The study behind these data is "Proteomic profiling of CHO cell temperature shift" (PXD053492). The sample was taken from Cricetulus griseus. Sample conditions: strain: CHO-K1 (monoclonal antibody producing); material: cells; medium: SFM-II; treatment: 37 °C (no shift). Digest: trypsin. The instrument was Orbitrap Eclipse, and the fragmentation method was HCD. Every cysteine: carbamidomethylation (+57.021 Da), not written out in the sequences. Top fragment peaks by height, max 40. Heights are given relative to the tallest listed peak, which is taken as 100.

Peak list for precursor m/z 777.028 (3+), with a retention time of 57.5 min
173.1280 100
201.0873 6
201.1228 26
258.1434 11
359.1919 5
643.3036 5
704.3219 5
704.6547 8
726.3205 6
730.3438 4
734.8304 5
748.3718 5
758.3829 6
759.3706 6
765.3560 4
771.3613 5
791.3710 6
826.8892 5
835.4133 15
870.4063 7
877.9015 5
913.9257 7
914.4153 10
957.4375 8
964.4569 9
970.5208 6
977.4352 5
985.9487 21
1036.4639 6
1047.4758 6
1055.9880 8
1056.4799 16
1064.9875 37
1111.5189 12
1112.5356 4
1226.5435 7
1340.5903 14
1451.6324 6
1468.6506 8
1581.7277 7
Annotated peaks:
ion	m/z
a2	173.1280
y20++	1064.9875
b2	201.1228
y18++	985.9487
y20-NH3++	1056.4799
y7	835.4133
y11	1340.5903
y9	1111.5189
b3	258.1434
y8	964.4569
y12	1468.6506
y17++	957.4375
y20-H2O++	1055.9880
y16++	913.9257
y15++	870.4063
y10	1226.5435
y13++	791.3710
y19++	1036.4639
y12-NH3	1451.6324
y12-NH3++	726.3205
prec-NH3+++	771.3613
y12++	734.8304
y14++	826.8892
y18-NH3++	977.4352
b4	359.1919
Proposed peptides:
- SLGTGSSSALQNDFESENTKEK: 99%
Molecular formula: C95H153N27O41
Monoisotopic mass: 2328.0717 Da
Explained intensity: 80%
Bonds covered: 14 of 21
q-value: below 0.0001
Observed mass: 2328.062 Da
Order taken from the database: S1-L2, S16-K22